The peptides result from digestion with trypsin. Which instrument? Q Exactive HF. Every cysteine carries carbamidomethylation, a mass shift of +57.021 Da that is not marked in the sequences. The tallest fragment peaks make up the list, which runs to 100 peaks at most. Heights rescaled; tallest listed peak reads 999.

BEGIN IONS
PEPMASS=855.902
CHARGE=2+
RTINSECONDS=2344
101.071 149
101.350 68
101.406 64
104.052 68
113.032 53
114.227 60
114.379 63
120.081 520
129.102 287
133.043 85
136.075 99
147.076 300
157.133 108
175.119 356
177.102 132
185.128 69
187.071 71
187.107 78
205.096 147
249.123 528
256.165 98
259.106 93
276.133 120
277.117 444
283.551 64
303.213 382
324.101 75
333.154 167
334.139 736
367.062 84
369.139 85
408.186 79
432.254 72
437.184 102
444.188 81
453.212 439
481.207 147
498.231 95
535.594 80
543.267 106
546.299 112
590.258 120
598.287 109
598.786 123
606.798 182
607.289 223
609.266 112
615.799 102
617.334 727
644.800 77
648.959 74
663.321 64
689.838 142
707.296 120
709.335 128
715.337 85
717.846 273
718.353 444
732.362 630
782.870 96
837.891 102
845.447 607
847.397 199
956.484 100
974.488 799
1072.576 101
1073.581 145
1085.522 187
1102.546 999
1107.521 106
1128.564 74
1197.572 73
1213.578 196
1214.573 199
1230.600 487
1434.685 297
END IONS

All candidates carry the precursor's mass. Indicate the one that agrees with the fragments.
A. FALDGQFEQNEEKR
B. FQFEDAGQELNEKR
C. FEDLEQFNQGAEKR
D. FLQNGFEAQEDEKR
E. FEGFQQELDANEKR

E; FEGFQQELDANEKR.

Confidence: 0.90
Peaks accounted for:
* 101.071 = imm. Q
* 120.081 = imm. F
* 175.119 = y1+
* 177.102 = internal GF-CO
* 187.071 = internal EG
* 205.096 = internal GF
* 249.123 = a2+
* 259.106 = b2-H2O+
* 276.133 = internal FQ
* 277.117 = b2+
* 303.213 = y2+
* 333.154 = internal GFQ
* 334.139 = b3+
* 432.254 = y3+
* 453.212 = a4+
* 481.207 = b4+
* 543.267 = y9-NH3++
* 546.299 = y4+
* 606.798 = y10-H2O++
* 607.289 = y10-NH3++
* 609.266 = b5+
* 615.799 = y10++
* 617.334 = y5+
* 709.335 = y12-NH3++
* 715.337 = y6-NH3+
* 717.846 = y12++
* 718.353 = y12++ isotope
* 732.362 = y6+
* 845.447 = y7+
* 847.397 = precursor-NH3++
* 956.484 = y8-H2O+
* 974.488 = y8+
* 1085.522 = y9-NH3+
* 1102.546 = y9+
* 1213.578 = y10-NH3+
* 1214.573 = y10-NH3+ isotope
* 1230.600 = y10+
* 1434.685 = y12+